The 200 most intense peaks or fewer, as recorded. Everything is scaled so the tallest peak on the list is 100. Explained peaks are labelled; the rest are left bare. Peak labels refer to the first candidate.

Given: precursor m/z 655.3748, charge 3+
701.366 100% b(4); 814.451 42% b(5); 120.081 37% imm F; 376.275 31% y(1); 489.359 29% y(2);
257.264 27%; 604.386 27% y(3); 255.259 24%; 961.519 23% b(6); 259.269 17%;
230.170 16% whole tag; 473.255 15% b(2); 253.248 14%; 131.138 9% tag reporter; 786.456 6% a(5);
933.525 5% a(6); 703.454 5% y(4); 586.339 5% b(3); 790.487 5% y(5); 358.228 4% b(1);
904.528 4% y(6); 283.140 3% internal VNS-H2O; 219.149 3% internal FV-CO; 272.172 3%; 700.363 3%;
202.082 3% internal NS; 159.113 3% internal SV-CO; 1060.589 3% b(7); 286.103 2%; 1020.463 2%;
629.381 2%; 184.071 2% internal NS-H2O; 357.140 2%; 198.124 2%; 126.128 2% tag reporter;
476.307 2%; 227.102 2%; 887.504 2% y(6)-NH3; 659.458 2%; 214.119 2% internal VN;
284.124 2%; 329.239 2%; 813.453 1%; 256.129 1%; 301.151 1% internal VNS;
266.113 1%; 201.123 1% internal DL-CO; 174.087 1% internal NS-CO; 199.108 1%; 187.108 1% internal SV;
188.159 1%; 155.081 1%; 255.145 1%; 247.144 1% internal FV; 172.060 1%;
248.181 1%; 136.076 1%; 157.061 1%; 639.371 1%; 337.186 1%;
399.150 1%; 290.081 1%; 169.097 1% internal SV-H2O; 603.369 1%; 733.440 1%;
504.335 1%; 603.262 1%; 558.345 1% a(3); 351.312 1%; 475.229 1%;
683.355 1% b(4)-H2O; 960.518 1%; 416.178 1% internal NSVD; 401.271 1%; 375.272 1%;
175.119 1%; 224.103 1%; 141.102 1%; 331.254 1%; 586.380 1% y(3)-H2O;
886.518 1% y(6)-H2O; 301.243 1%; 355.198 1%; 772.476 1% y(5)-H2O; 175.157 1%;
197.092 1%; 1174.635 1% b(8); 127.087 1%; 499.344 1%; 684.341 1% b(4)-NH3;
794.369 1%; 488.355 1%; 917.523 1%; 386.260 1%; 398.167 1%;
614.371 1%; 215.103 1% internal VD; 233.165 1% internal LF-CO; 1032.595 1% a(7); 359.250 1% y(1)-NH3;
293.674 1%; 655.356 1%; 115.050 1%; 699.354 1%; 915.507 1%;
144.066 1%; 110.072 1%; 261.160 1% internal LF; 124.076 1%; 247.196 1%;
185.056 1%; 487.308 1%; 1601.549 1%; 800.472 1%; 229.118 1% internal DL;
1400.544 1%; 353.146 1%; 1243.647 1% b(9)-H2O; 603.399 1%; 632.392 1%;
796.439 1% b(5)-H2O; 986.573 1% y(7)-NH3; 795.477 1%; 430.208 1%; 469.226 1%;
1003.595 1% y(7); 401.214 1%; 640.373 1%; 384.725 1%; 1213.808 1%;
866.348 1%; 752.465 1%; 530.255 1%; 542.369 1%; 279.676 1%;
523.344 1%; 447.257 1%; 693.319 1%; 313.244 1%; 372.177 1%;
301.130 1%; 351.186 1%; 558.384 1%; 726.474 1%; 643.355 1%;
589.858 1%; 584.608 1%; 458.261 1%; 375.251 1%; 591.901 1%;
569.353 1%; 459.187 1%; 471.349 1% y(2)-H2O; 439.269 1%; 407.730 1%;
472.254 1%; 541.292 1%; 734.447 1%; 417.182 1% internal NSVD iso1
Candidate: [TMT6plex]-QDLDLFVNSVDLK[TMT6plex] [tentative, 50%]; or [TMT6plex]-QDLDIFVNSVDIK[TMT6plex] [tentative, 50%]
I/L variants: identical fragment masses.

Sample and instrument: Biological source: Lathyrus oleraceus subsp. oleraceus. Conditions of this sample: material: seed protein isolate. Proteins were proteolysed with trypsin. For these measurements the instrument was Q Exactive.